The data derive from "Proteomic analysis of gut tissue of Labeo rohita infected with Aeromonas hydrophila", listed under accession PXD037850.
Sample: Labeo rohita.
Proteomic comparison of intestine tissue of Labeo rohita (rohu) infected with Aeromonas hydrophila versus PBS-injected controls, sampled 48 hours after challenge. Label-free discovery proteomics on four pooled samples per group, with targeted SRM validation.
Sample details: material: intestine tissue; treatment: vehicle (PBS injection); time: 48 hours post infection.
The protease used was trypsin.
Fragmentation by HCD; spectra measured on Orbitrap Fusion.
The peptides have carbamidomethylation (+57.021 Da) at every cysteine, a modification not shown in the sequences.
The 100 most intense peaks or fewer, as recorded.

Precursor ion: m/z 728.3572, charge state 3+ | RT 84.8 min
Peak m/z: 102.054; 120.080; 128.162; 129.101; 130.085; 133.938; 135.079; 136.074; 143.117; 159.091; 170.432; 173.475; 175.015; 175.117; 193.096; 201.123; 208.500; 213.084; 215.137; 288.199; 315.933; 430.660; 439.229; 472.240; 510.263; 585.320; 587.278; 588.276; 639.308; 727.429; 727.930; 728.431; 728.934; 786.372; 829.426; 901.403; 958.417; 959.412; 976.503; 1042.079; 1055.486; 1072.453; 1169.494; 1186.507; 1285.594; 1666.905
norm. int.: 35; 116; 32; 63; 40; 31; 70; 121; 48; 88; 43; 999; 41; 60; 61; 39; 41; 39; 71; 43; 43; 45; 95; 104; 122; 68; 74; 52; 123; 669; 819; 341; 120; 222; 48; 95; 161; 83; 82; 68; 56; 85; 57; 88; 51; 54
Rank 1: ITEQLIEAVNNGDFEAYTR
Est. probability: 99%
Modified residues: none
Chemical formula: C95H147N25O34
Monoisotopic mass: 2182.0542 Da
Precursor mass error: -2.0 ppm
Cleavages seen: 13 of 18
Measured neutral mass: 2182.050 Da
Residues the ladder does not order: I1-T2, E3-Q4, I6-A8, Y17-T18
Fragment ions:
786.372	y6
958.417	y8
639.308	y5
510.263	y4
136.074	Imm-Y
120.080	Imm-F
472.240	b4
439.229	y3
901.403	y7
1186.507	y10
1072.453	y9
959.412	y8 iso1
215.137	b2
585.320	b5
175.117	y1
1169.494	y10-NH3
1285.594	y11
102.054	Imm-E